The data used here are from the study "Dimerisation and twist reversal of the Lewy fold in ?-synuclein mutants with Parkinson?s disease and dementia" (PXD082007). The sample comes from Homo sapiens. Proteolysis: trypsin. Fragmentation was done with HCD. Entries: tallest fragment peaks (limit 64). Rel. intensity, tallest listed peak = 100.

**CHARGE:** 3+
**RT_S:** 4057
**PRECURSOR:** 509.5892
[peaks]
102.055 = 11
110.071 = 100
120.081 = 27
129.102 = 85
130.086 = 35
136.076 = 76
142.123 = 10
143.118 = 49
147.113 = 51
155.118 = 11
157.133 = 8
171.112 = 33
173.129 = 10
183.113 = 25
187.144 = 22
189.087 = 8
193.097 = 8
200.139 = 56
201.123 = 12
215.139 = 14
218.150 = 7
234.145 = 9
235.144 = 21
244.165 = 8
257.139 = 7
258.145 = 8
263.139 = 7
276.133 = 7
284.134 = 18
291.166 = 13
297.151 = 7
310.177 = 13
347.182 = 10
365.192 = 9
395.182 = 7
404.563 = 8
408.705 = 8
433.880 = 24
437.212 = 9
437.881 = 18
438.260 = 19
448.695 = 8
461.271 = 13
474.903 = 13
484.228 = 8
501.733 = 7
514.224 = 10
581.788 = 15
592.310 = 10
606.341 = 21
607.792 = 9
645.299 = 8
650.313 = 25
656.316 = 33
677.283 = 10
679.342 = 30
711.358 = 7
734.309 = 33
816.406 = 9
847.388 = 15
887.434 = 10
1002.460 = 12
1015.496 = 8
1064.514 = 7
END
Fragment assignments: 110.071 -> imm H, 129.102 -> y1-H2O, 200.139 -> a2, 147.113 -> y1, 130.086 -> y1-NH3, 679.342 -> y7, 120.081 -> imm F, 650.313 -> y12²⁺, 433.880 -> y12³⁺, 581.788 -> y11²⁺, 291.166 -> y3, 461.271 -> y5, 347.182 -> b3-H2O, 887.434 -> y9, 592.310 -> y6, 365.192 -> b3, 816.406 -> y8, 234.145 -> y2, 408.705 -> y8²⁺, 484.228 -> internal HFQA, 258.145 -> internal LGS, 1015.496 -> y10, 711.358 -> b6
Call: NLHFQAHSMGLGSK (near certain, 99%)
Mods: none
Molecular formula: C66H103N21O19S
Error: -0.1 ppm
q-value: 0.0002
Residues the ladder does not order: N1-L2, G10-L11